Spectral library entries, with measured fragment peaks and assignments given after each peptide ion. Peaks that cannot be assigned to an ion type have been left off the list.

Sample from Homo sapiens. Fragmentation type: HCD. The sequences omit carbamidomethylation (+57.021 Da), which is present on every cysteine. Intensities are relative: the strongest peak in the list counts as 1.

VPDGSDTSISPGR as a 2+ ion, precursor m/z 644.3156
158.093, 0.026 y1-NH3; 167.083, 0.029 int(SP-H2O); 169.135, 0.234 a2; 175.120, 0.160 y1; 185.093, 0.203 int(SP)
197.129, 0.129 b2; 213.088, 0.547 int(PD); 270.110, 0.185 int(PDG); 312.165, 0.162 y3-NH3; 329.195, 0.608 y3
357.143, 0.115 int(PDGS); 369.179, 0.023 b4; 375.118, 0.025 int(DGSD); 398.214, 0.023 y4-H2O; 399.199, 0.048 y4-NH3
416.228, 0.982 y4; 472.170, 0.386 int(PDGSD); 529.313, 0.387 y5; 571.242, 0.060 b6; 573.221, 0.069 int(PDGSDT)
585.781, 0.108 y12-H2O++; 594.782, 0.386 y12++; 616.345, 0.587 y6; 635.310, 0.024 parent-H2O++; 699.383, 0.045 y7-H2O
717.393, 1.000 y7; 814.409, 0.028 y8-H2O; 832.420, 0.348 y8; 919.453, 0.224 y9; 958.458, 0.090 y10-H2O
976.476, 0.852 y10; 1073.494, 0.101 y11-H2O; 1091.504, 0.877 y11; 1188.549, 0.124 y12
Confidence: 0.99

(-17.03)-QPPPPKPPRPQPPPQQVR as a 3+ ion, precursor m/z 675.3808
158.092, 0.029 y1-NH3; 167.118, 0.064 int(PP-CO); 175.119, 0.159 y1; 181.097, 0.472 a2; 195.113, 0.063 int(PP)
209.092, 0.878 b2; 226.120, 0.035 int(PQ); 226.155, 0.105 int(PK); 278.150, 0.082 a3; 306.145, 0.280 b3
323.208, 0.149 int(PPK); 411.236, 0.031 y7++; 420.261, 0.137 int(PPPK); 489.777, 0.031 b9++; 573.666, 0.459 y15+++
601.839, 0.024 y10++; 606.017, 0.282 y16+++; 627.357, 0.023 y5; 650.373, 0.053 y11++; 650.871, 0.055 y11++ isotope
690.383, 0.088 b13-H2O++; 698.894, 0.937 y12++; 762.943, 0.125 y13++; 802.957, 0.041 y14-NH3++; 811.468, 0.956 y14++
821.465, 0.092 y7; 851.487, 0.096 y15-NH3++; 859.995, 1.000 y15++; 900.011, 0.053 y16-NH3++; 908.522, 0.627 y16++
1046.582, 0.081 y9
Confidence: 0.99